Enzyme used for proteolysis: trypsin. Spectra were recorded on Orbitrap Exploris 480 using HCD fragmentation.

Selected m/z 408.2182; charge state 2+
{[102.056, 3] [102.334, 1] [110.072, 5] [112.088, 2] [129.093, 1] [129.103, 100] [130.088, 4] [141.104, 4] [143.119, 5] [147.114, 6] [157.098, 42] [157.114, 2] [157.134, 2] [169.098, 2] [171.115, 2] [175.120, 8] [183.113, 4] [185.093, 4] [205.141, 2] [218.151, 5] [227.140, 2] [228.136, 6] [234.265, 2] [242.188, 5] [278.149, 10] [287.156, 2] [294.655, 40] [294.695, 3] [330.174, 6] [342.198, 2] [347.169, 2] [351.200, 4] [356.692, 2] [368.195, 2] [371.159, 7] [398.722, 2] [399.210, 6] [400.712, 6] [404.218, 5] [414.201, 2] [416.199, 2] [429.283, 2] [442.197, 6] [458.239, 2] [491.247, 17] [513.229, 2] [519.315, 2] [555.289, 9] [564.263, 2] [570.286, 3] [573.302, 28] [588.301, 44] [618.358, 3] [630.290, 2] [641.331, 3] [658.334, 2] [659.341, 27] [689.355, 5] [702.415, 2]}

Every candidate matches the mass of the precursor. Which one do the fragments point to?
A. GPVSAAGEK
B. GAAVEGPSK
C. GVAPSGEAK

The answer is C, GVAPSGEAK. b and y ions matched to peaks: 2 for A, 1 for B and 10 for C.

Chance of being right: 0.99
Marked peaks: 102.06 = E immonium | 129.10 = a2 | 130.09 = y1-NH3 | 141.10 = internal-AP-CO | 143.12 = internal-VA-CO | 147.11 = y1 | 157.10 = b2 | 169.10 = internal-AP | 171.12 = internal-VA | 185.09 = internal-PS | 218.15 = y2 | 228.14 = b3 | 294.66 = y6++ | 330.17 = y7++ | 371.16 = internal-PSGE | 399.21 = prec-H2O++ | 404.22 = y4 | 442.20 = internal-PSGEA | 491.25 = y5 | 570.29 = y6-H2O | 588.30 = y6 | 641.33 = y7-H2O | 659.34 = y7